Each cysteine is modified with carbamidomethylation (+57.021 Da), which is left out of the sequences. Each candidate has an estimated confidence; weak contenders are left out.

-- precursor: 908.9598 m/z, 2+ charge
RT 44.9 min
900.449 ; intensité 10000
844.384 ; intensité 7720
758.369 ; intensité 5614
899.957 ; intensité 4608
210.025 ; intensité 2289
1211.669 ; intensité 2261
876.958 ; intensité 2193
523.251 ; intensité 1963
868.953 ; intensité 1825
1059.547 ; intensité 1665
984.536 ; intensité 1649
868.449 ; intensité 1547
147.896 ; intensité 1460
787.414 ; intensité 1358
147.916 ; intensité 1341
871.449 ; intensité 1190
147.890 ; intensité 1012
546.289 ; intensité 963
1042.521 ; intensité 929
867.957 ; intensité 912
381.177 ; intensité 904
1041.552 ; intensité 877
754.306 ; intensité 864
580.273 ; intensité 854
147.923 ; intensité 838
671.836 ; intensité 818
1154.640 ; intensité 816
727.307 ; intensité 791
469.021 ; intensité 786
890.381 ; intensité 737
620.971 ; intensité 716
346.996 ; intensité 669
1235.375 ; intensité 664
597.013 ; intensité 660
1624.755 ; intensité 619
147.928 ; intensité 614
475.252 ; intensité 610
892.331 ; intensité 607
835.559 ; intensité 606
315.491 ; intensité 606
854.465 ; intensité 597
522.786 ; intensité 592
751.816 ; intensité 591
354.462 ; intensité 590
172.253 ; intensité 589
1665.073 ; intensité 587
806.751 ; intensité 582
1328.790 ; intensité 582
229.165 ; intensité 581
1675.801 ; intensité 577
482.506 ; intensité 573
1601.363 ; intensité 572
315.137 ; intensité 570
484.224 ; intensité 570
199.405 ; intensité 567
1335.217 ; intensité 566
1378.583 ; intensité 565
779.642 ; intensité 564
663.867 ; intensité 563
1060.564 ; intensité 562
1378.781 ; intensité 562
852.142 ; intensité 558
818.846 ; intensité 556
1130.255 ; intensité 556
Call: QDM(+15.99)SKGGIIIPDAAQEK (99%)
Chemical formula: C76H129N21O28S
Precursor error: +0.8 ppm
Bond coverage: 8 of 16
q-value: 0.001
Neutral mass: 1815.905 Da
Order taken from the database: Q1-D2, M3-K5, G7-I8, P11-D12, A14-K17
Interpreted peaks: 475.25 -> y4; 546.29 -> y5; 671.84 -> b13 2+; 758.37 -> y7; 787.41 -> y15 2+; 871.45 -> y8; 876.96 -> precursor-CH4SO 2+; 899.96 -> precursor-H2O 2+; 900.45 -> precursor-NH3 2+; 984.54 -> y9; 1041.55 -> b10-H2O; 1042.52 -> b10-NH3; 1059.55 -> b10; 1154.64 -> y11; 1211.67 -> y12

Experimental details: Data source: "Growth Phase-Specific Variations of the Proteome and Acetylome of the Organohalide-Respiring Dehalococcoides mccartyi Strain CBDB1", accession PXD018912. The sample derives from Dehalococcoides mccartyi CBDB1. The study examines how the proteome and the lysine acetylome of the organohalide-respiring bacterium Dehalococcoides mccartyi strain CBDB1 change across growth phases when it grows on 1,2,3-trichlorobenzene. Triplicate cultures were harvested in exponential and stationary phase. A second experiment also covered the inoculum and a control culture without electron acceptor, alongside transcript quantification of reductive dehalogenase genes. Sample conditions: strain: CBDB1; material: cells; medium: carbonate-buffered synthetic medium with acetate, hydrogen and 1,2,3-trichlorobenzene. Proteolytic enzyme: trypsin.